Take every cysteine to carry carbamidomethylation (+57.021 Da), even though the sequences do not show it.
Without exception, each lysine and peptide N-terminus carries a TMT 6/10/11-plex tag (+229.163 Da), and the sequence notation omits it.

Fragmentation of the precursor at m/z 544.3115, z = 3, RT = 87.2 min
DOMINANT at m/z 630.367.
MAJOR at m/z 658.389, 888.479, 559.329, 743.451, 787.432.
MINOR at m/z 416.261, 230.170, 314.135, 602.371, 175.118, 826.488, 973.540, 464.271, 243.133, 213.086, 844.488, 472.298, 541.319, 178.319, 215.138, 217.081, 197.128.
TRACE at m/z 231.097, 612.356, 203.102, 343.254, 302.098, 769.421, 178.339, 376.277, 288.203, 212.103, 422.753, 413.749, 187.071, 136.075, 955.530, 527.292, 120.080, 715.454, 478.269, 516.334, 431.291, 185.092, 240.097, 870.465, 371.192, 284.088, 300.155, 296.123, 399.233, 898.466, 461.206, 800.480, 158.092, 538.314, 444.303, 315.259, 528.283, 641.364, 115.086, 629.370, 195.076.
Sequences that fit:
- LESALTELEQLR (prob. 99%)
PTMs: only the fixed ones
Precursor mass error: -0.8 ppm
Share of listed intensity explained: 78%
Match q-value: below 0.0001
From protein: Nucleoprotein TPR (TPR, P12270)
Taxon: Homo sapiens
Order not fixed by the main ion series: L8-E9
Peak assignments:
| m/z | ion |
|---|---|
| 158.092 | y1-NH3 |
| 175.118 | y1 |
| 197.128 | int. LT-H2O |
| 203.102 | int. TE-CO |
| 213.086 | int. TE-H2O |
| 215.138 | int. LT |
| 217.081 | int. ES |
| 230.170 | intact tag |
| 231.097 | int. TE |
| 243.133 | int. EL |
| 288.203 | y2 |
| 315.259 | a1 |
| 343.254 | b1 |
| 371.192 | int. LEQ |
| 399.233 | y3-NH3 |
| 416.261 | y3 |
| 444.303 | a2 |
| 472.298 | b2 |
| 527.292 | y4-H2O |
| 528.283 | y4-NH3 |
| 538.314 | parent-H2O³⁺ |
| 541.319 | b3-H2O |
| 559.329 | b3 |
| 602.371 | a4 |
| 612.356 | b4-H2O |
| 630.367 | b4 |
| 641.364 | y5-NH3 |
| 658.389 | y5 |
| 715.454 | a5 |
| 743.451 | b5 |
| 769.421 | y6-H2O |
| 787.432 | y6 |
| 826.488 | b6-H2O |
| 870.465 | y7-H2O |
| 888.479 | y7 |
| 955.530 | b7-H2O |
| 973.540 | b7 |

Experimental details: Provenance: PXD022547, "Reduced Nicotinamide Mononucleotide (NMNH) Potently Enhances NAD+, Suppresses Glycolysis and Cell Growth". Taxonomy: Homo sapiens. Sample conditions: material: cultured cells. Protease: trypsin. Recorded with HCD fragmentation (instrument: Orbitrap Fusion Lumos).